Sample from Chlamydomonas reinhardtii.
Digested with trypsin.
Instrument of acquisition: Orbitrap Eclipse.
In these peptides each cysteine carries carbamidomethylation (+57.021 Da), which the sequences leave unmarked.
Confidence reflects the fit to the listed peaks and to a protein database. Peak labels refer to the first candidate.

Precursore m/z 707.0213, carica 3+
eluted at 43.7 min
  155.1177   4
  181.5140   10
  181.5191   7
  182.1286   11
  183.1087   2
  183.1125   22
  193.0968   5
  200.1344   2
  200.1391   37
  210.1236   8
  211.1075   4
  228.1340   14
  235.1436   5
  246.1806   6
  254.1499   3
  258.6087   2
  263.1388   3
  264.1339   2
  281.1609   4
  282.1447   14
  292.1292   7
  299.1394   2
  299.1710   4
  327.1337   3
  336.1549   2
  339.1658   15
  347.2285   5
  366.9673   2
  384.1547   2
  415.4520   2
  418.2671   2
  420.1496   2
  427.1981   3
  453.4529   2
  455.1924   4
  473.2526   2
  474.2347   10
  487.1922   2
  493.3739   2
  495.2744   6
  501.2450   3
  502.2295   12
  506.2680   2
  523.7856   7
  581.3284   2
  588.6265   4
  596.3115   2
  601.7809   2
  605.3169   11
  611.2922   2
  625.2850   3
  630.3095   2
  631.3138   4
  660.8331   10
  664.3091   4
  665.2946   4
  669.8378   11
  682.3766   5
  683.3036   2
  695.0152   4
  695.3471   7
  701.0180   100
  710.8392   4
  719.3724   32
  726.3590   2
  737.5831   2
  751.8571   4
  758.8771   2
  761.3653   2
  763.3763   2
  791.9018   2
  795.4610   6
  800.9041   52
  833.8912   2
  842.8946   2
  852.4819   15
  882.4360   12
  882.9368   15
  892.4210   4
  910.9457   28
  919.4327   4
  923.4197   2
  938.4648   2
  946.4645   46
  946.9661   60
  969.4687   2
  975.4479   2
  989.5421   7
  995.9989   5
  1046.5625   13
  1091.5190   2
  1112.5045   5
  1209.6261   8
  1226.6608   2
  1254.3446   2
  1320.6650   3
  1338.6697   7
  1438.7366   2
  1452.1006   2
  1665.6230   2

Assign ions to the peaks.
200.14 is a2, 210.12 is b2-H2O, 211.11 is b2-NH3, 228.13 is b2, 235.14 is int YV-CO, 246.18 is y2, 263.14 is int YV, 281.16 is b3-H2O, 282.14 is b3-NH3, 292.13 is int AGY, 299.14 is int YY-CO, 299.17 is b3, 327.13 is int YY, 336.15 is int TYA, 339.17 is b4-NH3, 347.23 is y3, 384.15 is int GYY, 418.27 is y4, 455.19 is int AGYY, 487.19 is int EYGH, 495.27 is y9²⁺, 501.25 is b5-H2O, 502.23 is b5-NH3, 523.79 is y10²⁺, 581.33 is y5, 596.31 is y11-H2O²⁺, 605.32 is y11²⁺, 625.29 is b11-H2O²⁺, 631.31 is y17³⁺, 660.83 is y12-H2O²⁺, 664.31 is b6-H2O, 665.29 is b6-NH3, 669.84 is y12²⁺, 682.38 is y6, 701.02 is precursor-H2O³⁺, 719.37 is y13²⁺, 763.38 is b7-H2O, 791.90 is y14-H2O²⁺, 795.46 is y7, 800.90 is y14²⁺, 852.48 is y8, 882.44 is y15²⁺, 882.94 is y15²⁺ 13C, 892.42 is b8-H2O, 910.95 is y16²⁺, 946.46 is y17²⁺, 946.97 is y17²⁺ 13C, 989.54 is y9, 996.00 is y18²⁺, 1046.56 is y10, 1112.50 is b10-H2O, 1209.63 is y11, 1320.67 is y12-H2O, 1338.67 is y12

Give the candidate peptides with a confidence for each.
QVAGYYVEYGHGLTYATVK
Est. probability: 0.99